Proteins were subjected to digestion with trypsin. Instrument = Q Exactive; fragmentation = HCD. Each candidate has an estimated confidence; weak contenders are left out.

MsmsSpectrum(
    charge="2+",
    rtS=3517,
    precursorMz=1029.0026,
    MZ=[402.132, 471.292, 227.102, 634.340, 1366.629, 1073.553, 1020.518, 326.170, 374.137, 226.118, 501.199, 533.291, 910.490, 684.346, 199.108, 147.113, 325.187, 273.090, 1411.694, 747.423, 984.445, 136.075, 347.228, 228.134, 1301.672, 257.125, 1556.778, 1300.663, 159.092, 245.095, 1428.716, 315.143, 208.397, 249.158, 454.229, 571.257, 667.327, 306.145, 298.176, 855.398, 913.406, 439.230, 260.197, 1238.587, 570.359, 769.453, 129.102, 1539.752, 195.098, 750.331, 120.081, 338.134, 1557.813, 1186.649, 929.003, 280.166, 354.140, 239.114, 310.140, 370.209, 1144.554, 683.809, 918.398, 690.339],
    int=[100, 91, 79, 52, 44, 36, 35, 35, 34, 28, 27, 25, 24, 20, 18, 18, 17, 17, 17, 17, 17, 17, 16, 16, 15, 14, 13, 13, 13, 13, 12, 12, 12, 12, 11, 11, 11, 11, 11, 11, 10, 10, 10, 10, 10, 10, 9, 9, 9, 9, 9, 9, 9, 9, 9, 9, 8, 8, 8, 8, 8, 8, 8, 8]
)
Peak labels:
147.113 y1
260.197 y2
347.228 y3
533.291 y5
634.340 y6
747.423 y7
910.490 y8
1073.553 y9
1186.649 y10
1300.663 y11
1428.716 y12
1556.778 y13
273.090 b2
402.132 b3
501.199 b4
984.445 b8
129.102 y1-H2O
1411.694 y12-NH3
1539.752 y13-NH3
338.134 b3-CH4SO
245.095 a2
374.137 a3
199.108 internal-PE-CO
227.102 internal-PE
228.134 internal-VQ
257.125 internal-QQ
326.170 internal-PEV
454.229 internal-PEVQ
136.075 Y immonium
1301.672 y11 iso1
First choice: [+27.9949]-M[+15.9949]PEVQQNIYYITGESLK (fair); alternatively [+27.9949]-MP[+15.9949]EVQQNIYYITGESLK (speculative)
These differ only in where the modification sits.